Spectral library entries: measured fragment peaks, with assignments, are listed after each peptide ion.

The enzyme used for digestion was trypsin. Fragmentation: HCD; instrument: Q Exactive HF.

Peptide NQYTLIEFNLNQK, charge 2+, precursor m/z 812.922
115.050=8,
120.081=10 F immonium,
129.102=15 y1-H2O,
130.086=11 y1-NH3,
132.076=56,
136.075=26 Y immonium,
141.124=7,
147.112=14 y1,
164.336=6,
166.072=6,
200.137=8 int. NL-CO,
209.055=10,
226.081=43 b2-NH3,
227.175=7 int. LI,
228.133=26 int. NL,
243.108=100 b2,
243.133=10 int. IE,
257.158=7 y2-H2O,
275.168=8 y2,
279.101=7,
303.897=7,
360.185=7,
372.190=7 y3-NH3,
389.145=11 b3-NH3,
389.212=26 y3,
404.134=9,
406.171=40 b3,
472.179=11,
473.172=9,
489.207=26 b4-H2O,
490.200=12 b4-NH3,
502.299=8 y4,
507.219=15 b4,
585.266=10,
602.289=25 b5-H2O,
603.281=11 b5-NH3,
604.296=9,
616.336=18 y5,
683.352=9 y11-NH3²⁺,
744.803=15,
745.316=11,
763.400=42 y6,
798.293=8,
875.417=16 y7-NH3,
885.470=11,
892.447=78 y7,
976.416=8,
978.514=8,
988.494=10 y8-NH3,
1005.530=78 y8,
1007.525=9,
1071.525=20,
1118.621=41 y9,
1119.593=28,
1219.655=47 y10,
1221.646=8,
1365.696=8 y11-NH3,
1382.716=48 y11,
1383.725=51 y11+i,
1384.700=11
Confidence in the match: 0.99

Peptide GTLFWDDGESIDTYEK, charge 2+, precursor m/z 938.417
138.055=44,
144.064=8,
147.113=6 y1,
159.092=7 W immonium,
162.279=6,
165.564=6,
168.065=13,
175.085=8,
186.076=8,
188.431=6,
204.086=39,
233.165=10,
254.150=53 b3-H2O,
272.160=21 b3,
306.161=8 int. FW-CO,
334.153=7 int. FW,
359.519=6,
366.138=6,
391.231=12 a4,
400.192=11,
401.202=6,
419.226=10 b4,
439.218=10 y3,
540.265=14 y4,
577.307=7 a5,
605.304=8 b5,
655.286=14 y5,
768.377=9 y6,
855.408=27 y7,
1031.505=6,
1041.463=36 y9,
1091.522=9,
1156.492=30 y10,
1271.521=100 y11,
1347.605=7,
1457.614=71 y12,
1458.587=38,
1604.659=16 y13,
1862.830=7
Confidence in the match: 0.99

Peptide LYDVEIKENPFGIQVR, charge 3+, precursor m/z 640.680
136.075=100 Y immonium,
157.133=11,
171.112=6 int. GI,
175.118=17 y1,
185.127=9,
185.163=7,
187.107=16 int. DV-CO,
187.142=6,
200.139=7,
201.122=8 int. VE-CO,
215.102=18 int. DV,
215.137=7,
229.117=11 int. VE,
242.149=7 int. IQ,
242.184=10 int. IK,
249.158=92 a2,
270.179=9,
277.152=22 b2,
279.095=6 int. YD,
344.144=33 int. DVE,
392.178=34 b3,
399.221=8,
402.243=13 y3,
408.736=11 y7²⁺,
457.224=7 int. DVEI,
507.205=7 int. YDVE,
572.348=60 y5,
594.324=18 y10²⁺,
613.334=8,
614.791=6,
620.289=7 b5,
631.836=16,
650.868=15 y11²⁺,
653.361=8,
678.347=35,
706.379=8 y12-H2O²⁺,
706.885=10 y12-NH3²⁺,
714.369=10,
715.400=19 y12²⁺,
715.889=8,
716.382=7,
719.424=22 y6,
720.411=8,
734.885=11,
764.920=18 y13²⁺,
782.394=15,
813.413=7,
813.924=13 y14-NH3²⁺,
816.468=81 y7,
822.440=54 y14²⁺,
828.402=9,
881.463=9,
901.461=8,
903.971=21 y15²⁺,
930.512=40 y8,
990.490=6,
996.488=11,
997.501=21,
1059.552=51 y9,
1104.550=9 b9,
1167.589=10,
1187.647=35 y10,
1189.622=6,
1355.685=12
Confidence in the match: 0.99

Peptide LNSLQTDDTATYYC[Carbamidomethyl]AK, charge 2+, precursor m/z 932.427
130.885=14,
173.128=12,
173.491=12,
183.111=12,
193.294=12,
201.121=15 y2-NH3,
228.134=38 b2,
283.770=13,
297.155=42 b3-H2O,
315.164=68 b3,
378.180=36 y3,
403.978=14,
410.238=19 b4-H2O,
541.243=34 y4,
704.308=24 y5,
709.793=15 y12-H2O²⁺,
763.622=12,
805.350=32 y6,
868.886=16,
876.392=17 y7,
924.393=15,
977.436=22 y8,
978.430=22 y8+i,
1092.458=39 y9,
1207.479=34 y10,
1308.544=100 y11,
1419.568=38 y12-NH3,
1436.586=32 y12,
1451.585=16,
1637.704=15,
1639.273=12
Confidence in the match: 0.99